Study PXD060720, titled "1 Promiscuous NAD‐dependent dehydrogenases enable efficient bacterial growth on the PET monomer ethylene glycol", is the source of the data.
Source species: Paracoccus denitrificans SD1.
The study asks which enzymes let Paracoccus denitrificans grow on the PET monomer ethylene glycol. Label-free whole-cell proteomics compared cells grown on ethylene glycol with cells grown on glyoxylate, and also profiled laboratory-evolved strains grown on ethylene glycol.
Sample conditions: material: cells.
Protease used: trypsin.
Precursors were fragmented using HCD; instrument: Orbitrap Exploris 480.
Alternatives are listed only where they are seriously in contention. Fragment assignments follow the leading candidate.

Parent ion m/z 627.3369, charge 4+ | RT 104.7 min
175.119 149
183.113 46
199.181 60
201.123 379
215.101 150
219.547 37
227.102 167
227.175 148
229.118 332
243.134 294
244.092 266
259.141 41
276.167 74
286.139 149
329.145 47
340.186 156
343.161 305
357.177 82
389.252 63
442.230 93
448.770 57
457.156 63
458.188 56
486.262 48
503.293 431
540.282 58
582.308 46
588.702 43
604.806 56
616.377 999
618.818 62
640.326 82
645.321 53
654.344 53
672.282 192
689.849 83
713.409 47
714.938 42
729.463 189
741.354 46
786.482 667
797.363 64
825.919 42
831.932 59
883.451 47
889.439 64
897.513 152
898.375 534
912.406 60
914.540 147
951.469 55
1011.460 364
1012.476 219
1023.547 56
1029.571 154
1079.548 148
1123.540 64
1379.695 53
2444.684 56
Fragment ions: y1 175.119, y2 276.167, y3 389.252, y4 503.293, y5 616.377, y6 729.463, y7 786.482, y8 914.540, y9 1029.571, b2 229.118, b3 286.139, b4 357.177, b12 1123.540, b13++ 618.818, b15++ 689.849, b19++ 889.439, y2-NH3 259.141, y4-NH3 486.262, y8-NH3 897.513, y8-H2O++ 448.770, b14-H2O++ 645.321, a2 201.123, int(IL-CO) 199.181, int(VD) 215.101, int(IL) 227.175, int(DQ) 244.092, int(EGAA) 329.145, int(VDQ) 343.161
Peptide candidates: {"VEGAAGETVHATIAAVDQGILNLTR": "99%"}
Matched intensity: 62% | Bond coverage: 15 of 24 | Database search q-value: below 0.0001 | Source protein: Alpha-2-macroglobulin domain protein (Pden_2364, A1B4L0) | Neutral mass: 2505.318 Da | Stretches of unproven order: V1-E2, A5-T12